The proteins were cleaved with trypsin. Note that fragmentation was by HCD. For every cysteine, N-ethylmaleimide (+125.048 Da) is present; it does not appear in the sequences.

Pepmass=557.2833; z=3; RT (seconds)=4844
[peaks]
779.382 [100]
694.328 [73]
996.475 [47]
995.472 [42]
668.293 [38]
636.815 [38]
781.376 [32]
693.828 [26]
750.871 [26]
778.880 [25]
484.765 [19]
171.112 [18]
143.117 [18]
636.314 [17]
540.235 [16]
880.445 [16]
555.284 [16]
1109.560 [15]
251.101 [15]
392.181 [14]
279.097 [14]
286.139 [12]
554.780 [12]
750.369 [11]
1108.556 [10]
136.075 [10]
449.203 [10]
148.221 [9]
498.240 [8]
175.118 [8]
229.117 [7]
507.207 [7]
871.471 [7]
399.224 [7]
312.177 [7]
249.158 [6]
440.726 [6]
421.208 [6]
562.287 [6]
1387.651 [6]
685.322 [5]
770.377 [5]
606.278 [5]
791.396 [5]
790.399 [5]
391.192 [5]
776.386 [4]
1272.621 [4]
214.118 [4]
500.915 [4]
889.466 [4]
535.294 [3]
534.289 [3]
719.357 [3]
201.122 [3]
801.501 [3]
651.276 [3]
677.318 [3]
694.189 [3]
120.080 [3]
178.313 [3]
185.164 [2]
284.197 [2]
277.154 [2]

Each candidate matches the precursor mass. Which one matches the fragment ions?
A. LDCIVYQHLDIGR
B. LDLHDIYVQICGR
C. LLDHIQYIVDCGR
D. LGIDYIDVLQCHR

The answer is D.

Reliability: 99%
Ion assignments: 136.075: immonium Y | 143.117: a2 | 171.112: b2 | 175.118: y1 | 201.122: internal ID-CO | 229.117: internal ID | 249.158: internal YI-CO | 251.101: internal DY-CO | 277.154: internal YI | 279.097: internal DY | 284.197: b3 | 286.139: internal GID | 312.177: y2 | 391.192: y5 2+ | 392.181: internal IDY | 399.224: b4 | 440.726: y6 2+ | 449.203: internal GIDY | 498.240: y7 2+ | 507.207: internal DYID | 534.289: a5 | 540.235: y3 | 554.780: y8 2+ | 555.284: y8 2+ M+1 | 562.287: b5 | 636.314: y9 2+ | 668.293: y4 | 693.828: y10 2+ | 750.369: y11 2+ | 778.880: y12 2+ | 781.376: y5 | 790.399: b7 | 791.396: b7 M+1 | 880.445: y6 | 889.466: b8 | 995.472: y7 | 996.475: y7 M+1 | 1108.556: y8